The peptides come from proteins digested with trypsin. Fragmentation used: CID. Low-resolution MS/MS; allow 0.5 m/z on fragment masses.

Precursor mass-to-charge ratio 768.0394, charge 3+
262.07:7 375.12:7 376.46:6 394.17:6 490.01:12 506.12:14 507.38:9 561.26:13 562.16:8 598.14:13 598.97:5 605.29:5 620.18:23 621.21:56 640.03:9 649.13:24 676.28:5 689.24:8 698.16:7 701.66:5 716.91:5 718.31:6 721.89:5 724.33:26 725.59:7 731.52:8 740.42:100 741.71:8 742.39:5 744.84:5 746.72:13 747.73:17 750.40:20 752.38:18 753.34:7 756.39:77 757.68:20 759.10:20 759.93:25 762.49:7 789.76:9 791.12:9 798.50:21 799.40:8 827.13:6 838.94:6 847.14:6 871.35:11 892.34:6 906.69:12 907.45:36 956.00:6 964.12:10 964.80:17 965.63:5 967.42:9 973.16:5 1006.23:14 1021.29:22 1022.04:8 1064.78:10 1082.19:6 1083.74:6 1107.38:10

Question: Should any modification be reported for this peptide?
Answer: Yes, specifically a TMT 6/10/11-plex tag on the N-terminus.

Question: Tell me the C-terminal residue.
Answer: Arginine (R).

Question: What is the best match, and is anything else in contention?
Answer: [+229.1629]-EFPGSGYDLTDTTQADLSR, 99%

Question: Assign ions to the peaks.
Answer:
y(2): 262.07
y(3): 375.12
y(4): 490.01
b(2): 506.12
y(5): 561.26
b(9)^2: 598.14
b(10)^2: 649.13
y(6): 689.24
b(12)-H2O^2: 747.73
b(12)^2: 756.39
b(13)-H2O^2: 798.50
b(14)^2: 871.35
b(15)^2: 906.69
b(16)^2: 964.80
b(7): 967.42
y(9): 1006.23
b(17)^2: 1021.29
b(18)^2: 1064.78
b(8): 1082.19
y(10): 1107.38

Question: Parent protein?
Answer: Leucine-rich repeat and calponin homology domain-containing protein 2 (Lrch2, Q3UMG5, Mus musculus), residues 110 to 128.

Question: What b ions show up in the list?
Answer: b2, b7, b8, b9, b10, b12, b14, b15, b16, b17 and b18.

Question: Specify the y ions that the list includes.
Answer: y2, y3, y4, y5, y6, y9 and y10.

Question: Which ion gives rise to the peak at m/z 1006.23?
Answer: m/z 1006.23 corresponds to y(9), i.e. the last 9 residues (DTTQADLSR), charge 1+.